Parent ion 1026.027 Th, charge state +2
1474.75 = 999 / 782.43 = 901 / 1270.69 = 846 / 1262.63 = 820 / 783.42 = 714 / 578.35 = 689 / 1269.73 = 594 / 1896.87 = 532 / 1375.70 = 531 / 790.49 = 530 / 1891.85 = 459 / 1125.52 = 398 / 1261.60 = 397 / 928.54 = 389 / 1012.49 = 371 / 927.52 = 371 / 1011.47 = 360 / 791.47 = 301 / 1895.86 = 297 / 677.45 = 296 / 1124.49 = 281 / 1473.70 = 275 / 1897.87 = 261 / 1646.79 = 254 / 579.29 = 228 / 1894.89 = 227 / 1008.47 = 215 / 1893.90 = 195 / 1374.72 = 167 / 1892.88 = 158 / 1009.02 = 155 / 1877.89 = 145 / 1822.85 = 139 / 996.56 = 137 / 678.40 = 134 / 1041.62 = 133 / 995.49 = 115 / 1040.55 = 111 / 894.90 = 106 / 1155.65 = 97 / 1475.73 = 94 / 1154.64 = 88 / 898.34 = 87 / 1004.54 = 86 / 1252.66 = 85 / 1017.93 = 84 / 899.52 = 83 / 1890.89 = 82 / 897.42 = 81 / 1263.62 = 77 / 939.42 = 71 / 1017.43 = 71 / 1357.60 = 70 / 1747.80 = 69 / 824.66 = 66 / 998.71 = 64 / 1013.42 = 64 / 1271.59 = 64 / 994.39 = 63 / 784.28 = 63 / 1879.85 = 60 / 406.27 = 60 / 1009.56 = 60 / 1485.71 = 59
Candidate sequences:
#1 (tmtpro)-TGDVLHINDSQYSAAR - 99%
Mods: a TMTpro tag on the N-terminus | Chemical formula: C81[13C]7H140N24[15N]2O30 | Matched intensity: 38% | Bonds covered: 9 of 15 | Taxon: Streptomyces formicae | Order taken from the database: G2-D3, S10-Y12, S13-R16
Annotated peaks: [(406.27, "b1"), (578.35, "b3"), (579.29, "b3 iso1"), (677.45, "b4"), (678.40, "b4 iso1"), (782.43, "y7"), (790.49, "b5"), (791.47, "b5 iso1"), (824.66, "b12^2+"), (897.42, "y8"), (927.52, "b6"), (994.39, "y9-NH3"), (1011.47, "y9"), (1040.55, "b7"), (1124.49, "y10"), (1154.64, "b8"), (1252.66, "b9-NH3"), (1261.60, "y11"), (1269.73, "b9"), (1357.60, "y12-NH3"), (1374.72, "y12"), (1473.70, "y13")]

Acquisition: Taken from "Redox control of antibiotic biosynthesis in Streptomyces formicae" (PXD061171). Organism: Streptomyces formicae. Sample conditions: material: whole-cell biomass; medium: SFM agar; time: 5 days growth. Digested with trypsin. MS/MS on Orbitrap Eclipse, fragmentation by CID. Fragments were measured at unit resolution, so match them within 0.5 m/z.